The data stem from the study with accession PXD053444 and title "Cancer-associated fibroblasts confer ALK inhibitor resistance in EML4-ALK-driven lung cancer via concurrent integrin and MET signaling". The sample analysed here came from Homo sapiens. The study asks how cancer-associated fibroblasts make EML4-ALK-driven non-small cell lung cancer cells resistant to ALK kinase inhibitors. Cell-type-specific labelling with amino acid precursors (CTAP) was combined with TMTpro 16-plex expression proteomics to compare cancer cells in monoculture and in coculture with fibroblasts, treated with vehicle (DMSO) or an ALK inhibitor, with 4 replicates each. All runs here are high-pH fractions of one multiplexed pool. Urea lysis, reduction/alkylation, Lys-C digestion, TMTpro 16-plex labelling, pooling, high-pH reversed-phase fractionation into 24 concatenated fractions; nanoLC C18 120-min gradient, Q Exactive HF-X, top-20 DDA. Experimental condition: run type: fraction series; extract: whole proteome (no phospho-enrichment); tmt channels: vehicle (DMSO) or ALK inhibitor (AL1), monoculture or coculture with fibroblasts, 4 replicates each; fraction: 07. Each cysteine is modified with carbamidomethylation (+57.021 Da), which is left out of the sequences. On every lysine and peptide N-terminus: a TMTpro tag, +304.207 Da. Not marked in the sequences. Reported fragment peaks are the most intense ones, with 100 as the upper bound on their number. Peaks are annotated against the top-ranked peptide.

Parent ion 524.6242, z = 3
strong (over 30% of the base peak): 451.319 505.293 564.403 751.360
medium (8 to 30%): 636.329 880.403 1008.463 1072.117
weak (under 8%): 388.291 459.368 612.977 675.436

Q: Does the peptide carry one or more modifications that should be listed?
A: No.

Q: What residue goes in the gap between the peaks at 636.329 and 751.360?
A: They sit 115.031 apart, and that matches aspartate (D) (residue mass 115.027).

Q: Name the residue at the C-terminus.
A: Lysine (K).

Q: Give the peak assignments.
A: {"y1": 451.32, "b2": 505.29, "y2": 564.40, "b3": 636.33, "y3-NH3": 675.44, "b4": 751.36, "b5": 880.40, "b6": 1008.46}

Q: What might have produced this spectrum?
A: AEMDEQIK [99%]

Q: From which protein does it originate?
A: Golgin subfamily A member 4 (GOLGA4, Q13439), residues 435 to 442.

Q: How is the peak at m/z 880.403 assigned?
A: Identity of m/z 880.403: b5 - the first 5 residues (AEMDE), charge 1+.

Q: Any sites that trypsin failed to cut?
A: Missed sites: 0.